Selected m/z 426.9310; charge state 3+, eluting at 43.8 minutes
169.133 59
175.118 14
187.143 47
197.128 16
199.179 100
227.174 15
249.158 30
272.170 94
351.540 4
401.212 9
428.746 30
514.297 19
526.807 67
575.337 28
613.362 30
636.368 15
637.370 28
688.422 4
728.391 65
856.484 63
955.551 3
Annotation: 175.118 (y1 +R); 272.170 (y2 +P); 401.212 (y3 +E); 514.297 (y4 +I); 613.362 (y5 +V); 728.391 (y6 +D); 856.484 (y7 +K); 428.746 (y7(2+)); 955.551 (y8 +V); 526.807 (y9(2+) +P); 351.540 (y9(3+)); 227.174 (b2 +II); 199.179 (a2); 169.133 (internal-PV-CO); 197.128 (internal-PV)
Proposed peptide: IIPVKDVIEPR
Estimated probability: 0.99
Modified residues: none
Chemical formula: C59H103N15O16
Monoisotopic mass: 1277.7707 Da
Error: +0.4 ppm
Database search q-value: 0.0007
Neutral mass: 1277.771 Da
Order taken from the database: none

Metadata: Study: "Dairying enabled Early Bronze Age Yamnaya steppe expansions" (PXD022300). Conditions of this sample: organism: Homo sapiens; material: dental calculus (ancient). The proteins were cleaved with trypsin. Data were collected on Q Exactive HF.